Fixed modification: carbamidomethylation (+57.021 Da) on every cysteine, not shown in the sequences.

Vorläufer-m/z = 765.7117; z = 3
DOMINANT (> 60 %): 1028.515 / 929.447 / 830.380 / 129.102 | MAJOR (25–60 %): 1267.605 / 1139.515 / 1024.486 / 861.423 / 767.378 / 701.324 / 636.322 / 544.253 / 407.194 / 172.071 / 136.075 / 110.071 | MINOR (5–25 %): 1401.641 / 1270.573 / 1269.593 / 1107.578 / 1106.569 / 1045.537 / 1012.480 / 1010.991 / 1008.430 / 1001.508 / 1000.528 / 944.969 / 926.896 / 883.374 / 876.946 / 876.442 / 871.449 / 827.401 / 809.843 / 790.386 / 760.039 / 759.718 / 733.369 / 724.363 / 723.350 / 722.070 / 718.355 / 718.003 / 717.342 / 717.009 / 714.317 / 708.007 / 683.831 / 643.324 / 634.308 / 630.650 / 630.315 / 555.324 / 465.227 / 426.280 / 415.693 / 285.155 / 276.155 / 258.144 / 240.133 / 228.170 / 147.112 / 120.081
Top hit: GRVIECDVVKDYAFVHMEK (very high, 99%)
Modified residues: only the fixed ones
Molecular formula: C101H159N27O30S2
Backbone bonds with an ion: 14 of 18
From protein: RNA-binding protein 14 (RBM14, Q96PK6)
Residues: 103-121
Measured neutral mass: 2294.113 Da
Ion assignments: imm H = 110.071, imm F = 120.081, y_1-H2O = 129.102, imm Y = 136.075, y_1 = 147.112, internal VK = 228.170, y_2-H2O = 258.144, y_2 = 276.155, y_3 = 407.194, b_7²⁺ = 415.693, b_4 = 426.280, b_8²⁺ = 465.227, y_4 = 544.253, b_5 = 555.324, y_10²⁺ = 634.308, b_11²⁺ = 636.322, y_5 = 643.324, y_12²⁺ = 733.369, p-NH3³⁺ = 760.039, y_6 = 790.386, b_7 = 830.380, y_7 = 861.423, b_15²⁺ = 876.442, b_15²⁺ iso1 = 876.946, b_8 = 929.447, b_16²⁺ = 944.969, y_8 = 1024.486, b_9 = 1028.515, y_9 = 1139.515, y_10 = 1267.605

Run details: Derived from Homo sapiens. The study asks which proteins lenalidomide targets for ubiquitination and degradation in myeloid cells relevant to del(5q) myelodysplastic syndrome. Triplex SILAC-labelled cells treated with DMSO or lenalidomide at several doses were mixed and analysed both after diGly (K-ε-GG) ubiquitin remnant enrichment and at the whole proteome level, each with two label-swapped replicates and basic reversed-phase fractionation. Experimental condition: extract: whole proteome; method: triplex SILAC (light/medium/heavy), basic reversed-phase fractionation, Q Exactive; silac mix: light lenalidomide 1 uM, medium lenalidomide 10 uM, heavy DMSO; fraction: 07. Peptides were generated by digestion with trypsin. Fragmentation type: HCD.